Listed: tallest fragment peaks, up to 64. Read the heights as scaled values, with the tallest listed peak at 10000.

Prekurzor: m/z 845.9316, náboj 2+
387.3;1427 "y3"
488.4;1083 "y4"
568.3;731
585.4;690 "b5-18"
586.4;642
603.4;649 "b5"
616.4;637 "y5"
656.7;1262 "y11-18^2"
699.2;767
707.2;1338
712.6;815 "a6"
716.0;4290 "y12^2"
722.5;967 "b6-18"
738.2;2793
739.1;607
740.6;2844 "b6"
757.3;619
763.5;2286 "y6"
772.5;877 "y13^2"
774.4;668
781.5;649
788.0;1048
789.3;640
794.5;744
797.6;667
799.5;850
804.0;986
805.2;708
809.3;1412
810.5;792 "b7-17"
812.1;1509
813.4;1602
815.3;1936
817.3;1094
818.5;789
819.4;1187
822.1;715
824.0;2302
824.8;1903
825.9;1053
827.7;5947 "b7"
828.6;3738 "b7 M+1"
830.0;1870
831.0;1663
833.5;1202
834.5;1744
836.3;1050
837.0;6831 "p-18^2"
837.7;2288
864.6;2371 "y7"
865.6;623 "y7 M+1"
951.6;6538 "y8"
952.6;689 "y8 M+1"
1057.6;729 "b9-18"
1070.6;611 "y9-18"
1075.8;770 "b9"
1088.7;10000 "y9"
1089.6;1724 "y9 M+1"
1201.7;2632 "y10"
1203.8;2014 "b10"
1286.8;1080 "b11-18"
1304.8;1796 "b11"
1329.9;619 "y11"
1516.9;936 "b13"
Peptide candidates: {"FLTQLHSTFQTPDR": "99%"}
Mods: none; Molecular formula: C76H115N21O23; Calculated mass: 1689.8475 Da; Error: +0.7 ppm; Intensity explained: 63%; Bonds covered: 12 of 13; Protein match: Protein kinase C gamma type (Prkcg, P63318); Protein's organism: Mus musculus; Measured neutral mass: 1689.849 Da; Termini: one end was not made by the enzyme; Order not fixed by the main ion series: P12-D13

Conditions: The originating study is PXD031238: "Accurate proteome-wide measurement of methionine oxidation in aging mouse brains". This sample is of Mus musculus origin. The peptides come from proteins digested with trypsin. Peptides were fragmented with CID and the spectra were recorded on Orbitrap Fusion Lumos. Fragments were measured at unit resolution, so match them within 0.5 m/z.